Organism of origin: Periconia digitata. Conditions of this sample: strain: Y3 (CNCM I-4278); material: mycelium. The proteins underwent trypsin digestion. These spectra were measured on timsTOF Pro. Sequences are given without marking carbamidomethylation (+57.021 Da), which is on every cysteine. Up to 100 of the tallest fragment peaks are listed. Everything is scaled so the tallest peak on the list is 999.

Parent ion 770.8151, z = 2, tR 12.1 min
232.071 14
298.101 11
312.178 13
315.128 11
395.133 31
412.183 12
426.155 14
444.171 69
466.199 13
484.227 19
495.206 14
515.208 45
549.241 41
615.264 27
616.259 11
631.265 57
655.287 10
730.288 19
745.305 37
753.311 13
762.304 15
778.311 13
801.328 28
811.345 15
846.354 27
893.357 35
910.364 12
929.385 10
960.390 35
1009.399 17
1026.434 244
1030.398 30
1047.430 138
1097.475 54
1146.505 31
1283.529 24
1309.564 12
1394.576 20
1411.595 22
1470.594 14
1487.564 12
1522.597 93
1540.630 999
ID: ACYVSNTNPEDDR - 0.99
Mods: only the fixed ones; Formula: C61H93N19O26S; Theoretical neutral mass: 1539.6260 Da; Intensity explained: 65%; Bonds covered: 7 of 12; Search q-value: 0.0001; From protein: NADH dehydrogenase [ubiquinone] iron-sulfur protein 5 (PDIGIT_LOCUS6102, A0A9W4XPW6); Measured neutral mass: 1539.616 Da; Termini: one end was not made by the enzyme; Residues whose order the peaks leave open: A1-C2, P9-R13
Interpreted peaks: 1540.630 [parent]; 1047.430 [y9]; 631.265 [y5]; 515.208 [y9-H2O 2+]; 745.305 [y6]; 893.357 [b8-NH3]; 960.390 [y8]; 1146.505 [y10]; 395.133 [b3]; 1030.398 [y9-NH3]; 846.354 [y7]; 762.304 [parent-NH3 2+]; 232.071 [b2]; 778.311 [b7-H2O]; 910.364 [b8]; 1309.564 [y11]; 655.287 [y11 2+]